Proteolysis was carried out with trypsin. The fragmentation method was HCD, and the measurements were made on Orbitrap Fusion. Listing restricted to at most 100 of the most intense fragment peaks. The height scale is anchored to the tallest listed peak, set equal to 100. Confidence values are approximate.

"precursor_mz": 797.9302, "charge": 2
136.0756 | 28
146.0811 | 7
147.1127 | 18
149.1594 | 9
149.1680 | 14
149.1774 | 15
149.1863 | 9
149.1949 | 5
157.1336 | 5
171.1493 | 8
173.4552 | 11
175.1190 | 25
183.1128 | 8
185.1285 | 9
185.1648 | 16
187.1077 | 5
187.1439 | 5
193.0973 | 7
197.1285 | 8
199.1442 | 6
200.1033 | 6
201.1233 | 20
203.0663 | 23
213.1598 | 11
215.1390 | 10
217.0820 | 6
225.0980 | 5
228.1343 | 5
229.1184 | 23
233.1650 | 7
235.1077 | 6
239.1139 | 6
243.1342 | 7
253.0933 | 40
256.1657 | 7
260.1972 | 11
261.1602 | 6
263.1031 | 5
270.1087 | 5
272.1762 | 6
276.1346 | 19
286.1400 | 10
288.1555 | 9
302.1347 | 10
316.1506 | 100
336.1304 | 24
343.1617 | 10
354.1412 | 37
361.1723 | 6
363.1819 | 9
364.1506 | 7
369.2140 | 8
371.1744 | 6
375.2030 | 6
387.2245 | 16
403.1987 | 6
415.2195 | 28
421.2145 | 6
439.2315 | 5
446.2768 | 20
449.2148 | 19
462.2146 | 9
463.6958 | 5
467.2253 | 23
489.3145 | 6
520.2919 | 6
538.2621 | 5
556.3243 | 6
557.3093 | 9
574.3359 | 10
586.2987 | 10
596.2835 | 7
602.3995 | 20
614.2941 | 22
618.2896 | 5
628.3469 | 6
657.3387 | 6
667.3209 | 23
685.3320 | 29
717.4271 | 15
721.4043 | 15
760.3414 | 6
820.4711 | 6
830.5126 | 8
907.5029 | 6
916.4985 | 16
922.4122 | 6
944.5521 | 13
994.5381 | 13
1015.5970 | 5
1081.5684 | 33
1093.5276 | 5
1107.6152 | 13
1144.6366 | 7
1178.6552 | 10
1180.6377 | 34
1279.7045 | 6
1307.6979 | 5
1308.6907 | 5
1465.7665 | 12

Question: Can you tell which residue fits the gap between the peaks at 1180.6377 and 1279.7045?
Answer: Delta = 99.0668; match: valine (V) (residue mass 99.0684).

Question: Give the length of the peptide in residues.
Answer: Residue count: 14.

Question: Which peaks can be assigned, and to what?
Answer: 147.1127: y1 | 260.1972: y2 | 446.2768: y3 | 574.3359: y4 | 721.4043: y5 | 820.4711: y6 | 907.5029: y7 | 994.5381: y8 | 1081.5684: y9 | 1180.6377: y10 | 1279.7045: y11 | 203.0663: b2 | 316.1506: b3 | 415.2195: b4 | 556.3243: y4-H2O | 557.3093: y4-NH3 | 288.1555: a3 | 387.2245: a4 | 361.1723: internal-VSSS | 375.2030: internal-VFQ | 462.2146: internal-FQW

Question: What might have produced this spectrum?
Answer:
1. SDLVVSSSVFQWIK	99%
Likely also present: IDGYTDFIGTEAYNLDLSVKR/3 at m/z 797.40, with 175.1190: y1 | 229.1184: b2 | 286.1400: b3 | 489.3145: y4 | 602.3995: y5 | 717.4271: y6 | 830.5126: y7 | 944.5521: y8 | 1107.6152: y9 | 1178.6552: y10 | 1307.6979: y11 | 1465.7665: y13